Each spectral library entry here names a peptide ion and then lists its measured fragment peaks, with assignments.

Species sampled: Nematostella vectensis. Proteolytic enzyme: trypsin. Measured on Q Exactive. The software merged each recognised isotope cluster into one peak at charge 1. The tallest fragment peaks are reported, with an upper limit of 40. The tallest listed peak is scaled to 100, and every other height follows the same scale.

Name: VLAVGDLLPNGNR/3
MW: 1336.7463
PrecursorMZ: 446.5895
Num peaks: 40
103.076 12
104.053 7
120.081 15
129.102 18
133.086 10
136.076 6
143.118 9
147.101 9
147.113 7
149.024 9
167.055 6
175.119 6 y1
177.113 5
183.149 7
185.165 8 a2
211.145 6
213.160 8 b2
226.154 7
227.654 6
244.165 44
270.629 4 y5-NH3++
284.197 9 b3
286.140 4 GDL internal
291.683 4
343.161 5 AVGD internal
359.028 16
360.027 57
429.266 5
430.088 5
454.302 23
460.226 15 y4
527.318 6 a6
540.253 4 y5-NH3
555.311 6 b6
557.278 100 y5
567.386 6
569.329 4
601.337 6
658.360 9
771.439 9
Reliability: 99%

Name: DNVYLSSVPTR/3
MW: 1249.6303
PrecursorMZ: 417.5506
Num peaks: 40
88.040 5 a1
104.053 6
120.081 16
129.102 6
136.076 13 immonium Y
147.113 6
159.113 7
175.119 24 y1
185.056 4
187.113 21 y3++
187.143 4
201.123 4 LS internal
229.099 3
230.077 21 b2
233.165 7
235.143 4 VY-CO internal
244.165 3
249.160 5 YL-CO internal
263.139 3 VY internal
276.166 7 y2
277.152 4 YL internal
288.202 6
311.182 7
329.145 27 b3
355.208 3 y3-H2O
356.193 7 y3-NH3
373.219 100 y3
389.184 3
447.186 3
472.287 5 y4
485.201 4
492.208 11 b4
559.325 6 y5
574.319 9
577.287 4
605.297 5 b5
606.325 7
610.330 3
646.351 10 y6
721.385 5
Reliability: 99%

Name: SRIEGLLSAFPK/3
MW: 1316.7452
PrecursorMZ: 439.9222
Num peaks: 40
102.055 13 immonium E
110.072 10
120.081 73 immonium F
129.102 30 y1-H2O
130.086 16 y1-NH3
147.113 33 y1
155.118 10
159.076 10 SA internal
175.119 8
183.112 13 LS-H2O internal
187.071 12 EG internal
199.180 24 LL-CO internal
200.139 41
201.123 8 LS internal
215.138 9 IE-CO internal
226.154 18 y2-H2O
227.114 8 b2-NH3
227.177 11 LL internal
228.135 8
243.133 11 IE internal
244.165 97 y2
260.196 16
300.155 16 IEG internal
373.281 11
391.234 21 y3
462.270 14 y4
486.266 11 b4
543.288 67 b5
549.303 71 y5
592.322 9
606.296 8
615.408 15
628.378 80 a6
656.372 100 b6
662.389 19 y6
679.355 38
792.437 23
866.508 13
963.560 22
1214.655 10
Reliability: 99%